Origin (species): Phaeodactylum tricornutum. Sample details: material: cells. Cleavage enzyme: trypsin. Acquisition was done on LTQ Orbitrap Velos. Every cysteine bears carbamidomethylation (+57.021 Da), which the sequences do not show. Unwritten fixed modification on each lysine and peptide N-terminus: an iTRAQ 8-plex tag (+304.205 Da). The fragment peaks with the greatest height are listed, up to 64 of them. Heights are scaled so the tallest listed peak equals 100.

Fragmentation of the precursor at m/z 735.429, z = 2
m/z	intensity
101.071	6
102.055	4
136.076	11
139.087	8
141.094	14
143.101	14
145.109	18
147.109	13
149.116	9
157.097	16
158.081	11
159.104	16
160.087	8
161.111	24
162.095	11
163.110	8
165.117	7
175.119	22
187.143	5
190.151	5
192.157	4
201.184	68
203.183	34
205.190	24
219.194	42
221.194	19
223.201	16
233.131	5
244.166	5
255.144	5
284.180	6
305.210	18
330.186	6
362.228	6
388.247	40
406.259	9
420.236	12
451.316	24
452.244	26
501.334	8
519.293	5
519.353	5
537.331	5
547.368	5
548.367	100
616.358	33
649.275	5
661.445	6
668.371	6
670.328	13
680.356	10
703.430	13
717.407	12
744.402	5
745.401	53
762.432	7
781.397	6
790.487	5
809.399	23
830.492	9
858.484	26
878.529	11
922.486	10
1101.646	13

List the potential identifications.
1. M[+15.9949]LDEIPK (confidence 0.99)

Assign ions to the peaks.
451.316 y1
548.367 y2
661.445 y3
790.487 y4
452.244 b1
680.356 b3
809.399 b4
922.486 b5
501.334 b2-CH4SO
616.358 b3-CH4SO
745.401 b4-CH4SO
858.484 b5-CH4SO
537.331 a2
781.397 a4
703.430 precursor-CH4SO++
102.055 immonium E
305.210 cleaved tag

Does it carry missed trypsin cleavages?
No, none.